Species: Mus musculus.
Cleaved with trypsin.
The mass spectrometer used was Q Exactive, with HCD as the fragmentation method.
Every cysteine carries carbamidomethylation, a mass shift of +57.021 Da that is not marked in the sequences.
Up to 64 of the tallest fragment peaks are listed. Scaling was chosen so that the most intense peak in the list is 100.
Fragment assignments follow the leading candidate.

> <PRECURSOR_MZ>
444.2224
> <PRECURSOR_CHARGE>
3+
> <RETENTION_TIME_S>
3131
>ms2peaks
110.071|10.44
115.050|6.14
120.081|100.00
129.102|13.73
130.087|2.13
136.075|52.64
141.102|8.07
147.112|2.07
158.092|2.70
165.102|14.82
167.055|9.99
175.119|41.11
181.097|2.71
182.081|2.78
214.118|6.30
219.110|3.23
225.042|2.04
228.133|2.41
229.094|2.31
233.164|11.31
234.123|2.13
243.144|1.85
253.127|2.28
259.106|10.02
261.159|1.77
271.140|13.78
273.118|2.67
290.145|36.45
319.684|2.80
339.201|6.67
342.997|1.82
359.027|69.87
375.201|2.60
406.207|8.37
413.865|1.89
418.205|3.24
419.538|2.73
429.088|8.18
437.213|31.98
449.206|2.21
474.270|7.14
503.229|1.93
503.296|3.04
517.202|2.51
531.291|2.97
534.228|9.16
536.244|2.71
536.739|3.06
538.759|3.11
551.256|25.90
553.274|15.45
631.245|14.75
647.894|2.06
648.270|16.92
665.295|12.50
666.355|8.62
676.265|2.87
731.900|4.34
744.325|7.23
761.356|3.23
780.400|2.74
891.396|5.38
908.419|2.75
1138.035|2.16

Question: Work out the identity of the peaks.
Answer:
  175.119 y1 +R
  290.145 y2 +D
  437.213 y3 +F
  219.110 y3^2
  551.256 y4 +N
  665.295 y5 +N
  406.207 b2 +YK(gg)
  553.274 b3 +F
  666.355 b4 +L
  780.400 b5 +N
  158.092 y1-NH3
  273.118 y2-NH3
  534.228 y4-NH3
  648.270 y5-NH3
  761.356 y6-NH3
  908.419 y7-NH3
  536.244 b3-NH3
  228.133 int(LN)
  229.094 int(NN)
  233.164 int(FL-CO)
  261.159 int(FL)
  375.201 int(FLN)
  503.296 int(K(gg)FL)
  120.081 immonium F
  136.075 immonium Y

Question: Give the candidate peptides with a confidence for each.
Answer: YK(gg)FLNNFDR, confident, 99%